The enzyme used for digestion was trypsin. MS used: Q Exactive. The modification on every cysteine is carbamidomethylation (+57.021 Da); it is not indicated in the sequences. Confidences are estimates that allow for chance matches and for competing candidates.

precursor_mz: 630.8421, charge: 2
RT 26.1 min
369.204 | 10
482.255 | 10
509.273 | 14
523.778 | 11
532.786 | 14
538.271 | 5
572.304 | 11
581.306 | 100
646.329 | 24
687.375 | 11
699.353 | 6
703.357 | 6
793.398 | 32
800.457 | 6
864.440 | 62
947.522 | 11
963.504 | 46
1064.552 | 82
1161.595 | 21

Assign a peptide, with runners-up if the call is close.
VPTVAFHFTGGK, confident

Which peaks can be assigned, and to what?
y9(2+) 482.255
y5 509.273
y10-H2O(2+) 523.778
y11-H2O(2+) 572.304
y11(2+) 581.306
y6 646.329
y7 793.398
y8 864.440
y9 963.504
y10 1064.552
y11 1161.595

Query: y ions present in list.
y5, y6, y7, y8, y9, y10 and y11.

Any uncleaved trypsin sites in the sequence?
There are none.

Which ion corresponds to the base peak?
Ion: y11(2+). m/z: 581.306. Corresponds to the last 11 residues (PTVAFHFTGGK), charge 2+.

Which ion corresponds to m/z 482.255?
m/z 482.255 is identified as y9(2+), representing the last 9 residues (VAFHFTGGK), charge 2+.